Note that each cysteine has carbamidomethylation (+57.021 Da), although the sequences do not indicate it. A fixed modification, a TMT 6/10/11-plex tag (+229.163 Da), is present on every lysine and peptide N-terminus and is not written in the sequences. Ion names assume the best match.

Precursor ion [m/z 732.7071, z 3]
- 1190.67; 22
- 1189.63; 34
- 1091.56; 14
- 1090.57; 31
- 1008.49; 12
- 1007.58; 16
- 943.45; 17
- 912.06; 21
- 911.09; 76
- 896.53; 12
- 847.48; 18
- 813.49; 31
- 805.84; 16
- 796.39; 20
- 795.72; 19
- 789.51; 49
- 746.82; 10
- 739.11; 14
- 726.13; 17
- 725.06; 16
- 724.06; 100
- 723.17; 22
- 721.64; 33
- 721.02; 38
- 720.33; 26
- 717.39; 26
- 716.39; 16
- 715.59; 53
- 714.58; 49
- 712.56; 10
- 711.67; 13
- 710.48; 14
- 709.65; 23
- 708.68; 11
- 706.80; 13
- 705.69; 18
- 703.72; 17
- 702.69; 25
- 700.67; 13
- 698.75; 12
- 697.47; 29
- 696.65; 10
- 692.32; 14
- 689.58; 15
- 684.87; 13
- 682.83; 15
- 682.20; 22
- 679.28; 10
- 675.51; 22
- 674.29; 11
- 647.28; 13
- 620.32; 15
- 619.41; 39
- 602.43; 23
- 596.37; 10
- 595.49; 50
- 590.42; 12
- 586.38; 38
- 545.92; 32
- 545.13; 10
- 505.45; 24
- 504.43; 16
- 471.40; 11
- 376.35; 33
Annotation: y1 (376.35), b2 (471.40), y6^2 (504.43), y2 (505.45), b7^2 (545.92), b8-18^2 (586.38), b8^2 (595.49), y3-17 (602.43), y3 (619.41), y3 13C (620.32), b9^2 (675.51), b4 (697.47), b10-18^2 (724.06), b11^2 (789.51), y5 (847.48), b13^2 (911.09), b6 (943.45), y6 (1007.58), y6 13C (1008.49), b7 (1090.57), b7 13C (1091.56), b8 (1189.63), b8 13C (1190.67)
Rank 1: IQPEDMFVCDINEK [99%]
Modifications: only the fixed ones; Elemental formula: C90[13C]8H156N20[15N]2O30S2; Calculated monoisotopic mass: 2195.1008 Da; Mass error: -0.6 ppm; Share of listed intensity explained: 49%; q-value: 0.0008; Organism: Homo sapiens

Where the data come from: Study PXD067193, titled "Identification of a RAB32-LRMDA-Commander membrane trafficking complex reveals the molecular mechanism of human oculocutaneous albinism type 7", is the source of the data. Sampled organism(s): Homo sapiens. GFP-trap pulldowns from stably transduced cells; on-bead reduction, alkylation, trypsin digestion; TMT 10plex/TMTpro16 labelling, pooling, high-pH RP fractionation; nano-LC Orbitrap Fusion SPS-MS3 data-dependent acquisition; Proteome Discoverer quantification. The sample: material: GFP-trap pulldown from cultured cells; treatment: GFP-trap pull-down; method: TMT 10plex, high-pH fractionated, SPS-MS3, Proteome Discoverer result file. Digest: trypsin. Fragmentation used: CID. Fragments were measured at unit resolution, so match them within 0.5 m/z.